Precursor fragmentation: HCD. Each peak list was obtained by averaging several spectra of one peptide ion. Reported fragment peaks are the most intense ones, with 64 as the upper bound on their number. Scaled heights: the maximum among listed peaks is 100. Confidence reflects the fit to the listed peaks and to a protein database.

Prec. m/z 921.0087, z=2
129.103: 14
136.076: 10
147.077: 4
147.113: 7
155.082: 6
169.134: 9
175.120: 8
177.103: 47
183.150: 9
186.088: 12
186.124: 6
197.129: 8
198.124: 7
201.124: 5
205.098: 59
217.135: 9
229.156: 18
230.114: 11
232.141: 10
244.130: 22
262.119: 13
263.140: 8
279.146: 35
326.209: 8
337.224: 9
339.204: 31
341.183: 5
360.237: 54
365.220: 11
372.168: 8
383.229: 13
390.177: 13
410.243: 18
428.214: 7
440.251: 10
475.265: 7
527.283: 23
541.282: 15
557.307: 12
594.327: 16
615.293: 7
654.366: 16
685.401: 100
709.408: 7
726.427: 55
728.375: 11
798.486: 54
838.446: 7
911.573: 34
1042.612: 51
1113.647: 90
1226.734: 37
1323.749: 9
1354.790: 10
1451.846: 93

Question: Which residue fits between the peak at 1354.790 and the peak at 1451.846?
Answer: Between the peaks lies a gap of 97.056, matching proline (P), for which the residue mass is 97.053.

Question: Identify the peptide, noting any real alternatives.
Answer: GFGQPQLAMILPLDGRK
Confidence: firm, 99%

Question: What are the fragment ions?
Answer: y1-H2O 129.103, y1 147.113, a2 177.103, int. GQ 186.088, b2 205.098, b3 262.119, int. PQL 339.204, y3 360.237, b4-H2O 372.168, b4 390.177, int. PQLA 410.243, y4 475.265, int. PQLAM 541.282, b6 615.293, int. PQLAMI 654.366, y6 685.401, y13++ 726.427, b7 728.375, y7 798.486, y8 911.573, y9 1042.612, y10 1113.647, y11 1226.734, y12 1354.790, y13 1451.846

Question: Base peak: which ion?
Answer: The peak at m/z 685.401 is y6: the last 6 residues (PLDGRK), charge 1+.